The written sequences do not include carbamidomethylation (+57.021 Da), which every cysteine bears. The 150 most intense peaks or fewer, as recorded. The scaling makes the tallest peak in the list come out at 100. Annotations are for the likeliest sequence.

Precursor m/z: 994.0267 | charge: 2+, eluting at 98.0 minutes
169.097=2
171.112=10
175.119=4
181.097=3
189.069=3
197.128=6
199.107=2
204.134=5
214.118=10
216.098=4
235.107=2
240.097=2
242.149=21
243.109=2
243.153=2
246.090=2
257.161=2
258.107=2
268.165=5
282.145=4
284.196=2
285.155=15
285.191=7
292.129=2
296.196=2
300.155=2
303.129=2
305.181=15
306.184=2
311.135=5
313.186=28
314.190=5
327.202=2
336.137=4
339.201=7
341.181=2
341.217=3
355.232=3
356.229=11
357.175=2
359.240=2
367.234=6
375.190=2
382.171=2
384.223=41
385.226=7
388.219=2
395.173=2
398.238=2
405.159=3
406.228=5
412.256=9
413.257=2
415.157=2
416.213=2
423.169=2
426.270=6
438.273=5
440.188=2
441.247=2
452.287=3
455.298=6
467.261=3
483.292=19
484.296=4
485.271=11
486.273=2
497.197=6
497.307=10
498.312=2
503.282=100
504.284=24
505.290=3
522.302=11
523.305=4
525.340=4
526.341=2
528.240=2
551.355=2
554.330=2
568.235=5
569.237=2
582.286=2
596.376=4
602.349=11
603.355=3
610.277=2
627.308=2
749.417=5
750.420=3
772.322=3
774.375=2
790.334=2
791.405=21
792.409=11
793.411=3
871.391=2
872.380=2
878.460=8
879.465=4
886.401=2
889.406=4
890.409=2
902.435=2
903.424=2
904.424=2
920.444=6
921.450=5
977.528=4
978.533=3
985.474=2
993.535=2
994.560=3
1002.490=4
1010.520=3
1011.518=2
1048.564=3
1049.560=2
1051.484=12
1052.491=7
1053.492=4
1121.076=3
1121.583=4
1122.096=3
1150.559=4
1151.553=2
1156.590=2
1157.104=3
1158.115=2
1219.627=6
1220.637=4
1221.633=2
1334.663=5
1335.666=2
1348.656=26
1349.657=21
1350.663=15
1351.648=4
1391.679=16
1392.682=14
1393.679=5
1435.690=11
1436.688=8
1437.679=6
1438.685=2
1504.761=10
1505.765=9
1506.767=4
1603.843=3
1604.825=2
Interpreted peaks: b2 at 171.112 | internal-PT-H2O at 181.097 | internal-VP at 197.128 | internal-PT at 199.107 | y2 at 204.134 | internal-AAA at 214.118 | b3 at 242.149 | internal-GNA at 243.109 | b3 isotope at 243.153 | internal-AVE-H2O at 282.145 | internal-AVL at 284.196 | internal-NAV at 285.155 | a4 at 285.191 | internal-AVE at 300.155 | y3 at 305.181 | y3 isotope at 306.184 | b4 at 313.186 | b4 isotope at 314.190 | internal-AVLG at 341.217 | internal-AAVL at 355.232 | a5 at 356.229 | internal-PTTG at 357.175 | b5 at 384.223 | b5 isotope at 385.226 | y4-H2O at 388.219 | y4 at 406.228 | a6 at 455.298 | b6 at 483.292 | b6 isotope at 484.296 | y5-H2O at 485.271 | y5-H2O isotope at 486.273 | y5 at 503.282 | y5 isotope at 504.284 | y5 2nd isotope at 505.290 | b7 at 596.376 | y6 at 602.349 | y6 isotope at 603.355 | y7 at 749.417 | y7 isotope at 750.420 | y8 at 878.460 | y8 isotope at 879.465 | y9 at 977.528 | y9 isotope at 978.533 | b12 at 1010.520 | b12 isotope at 1011.518 | y10 at 1048.564 | y10 isotope at 1049.560 | y12 at 1219.627 | y12 isotope at 1220.637 | y12 2nd isotope at 1221.633 | y13 at 1334.663 | y13 isotope at 1335.666 | y14 at 1391.679 | y14 isotope at 1392.682 | y14 2nd isotope at 1393.679 | y15 at 1504.761 | y15 isotope at 1505.765 | y15 2nd isotope at 1506.767 | y16 at 1603.843
Match: AVAAAVLGDGNAVEFVPTTGK (very high, 99%)
Theoretical neutral mass: 1986.0422 Da
Error: -1.7 ppm
Matched intensity: 57%
Cleavages seen: 17 of 20
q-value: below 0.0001
Taxon: Ruegeria pomeroyi
Neutral mass: 1986.039 Da
Residues whose order the peaks leave open: A1-V2, G10-N11, G20-K21
Apparently also in the isolation window: MGFSQSPTVMEPGDYAIR (2+), giving y1 at 175.119 | b2 at 189.069 | b3 at 336.137 | y3 at 359.240 | b4 at 423.169 | y4 at 522.302 | y7 at 791.405 | y8 at 920.444 | y9 at 1051.484 | y10 at 1150.559 | y12 at 1348.656 | y13 at 1435.690

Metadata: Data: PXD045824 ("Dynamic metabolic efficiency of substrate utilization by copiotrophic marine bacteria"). Species listed for the study: Alteromonas macleodii and Ruegeria pomeroyi DSS-3. Conditions of this sample: strain: DSS-3; material: cells; medium: acetate. Digested with trypsin. Instrument: Orbitrap Fusion.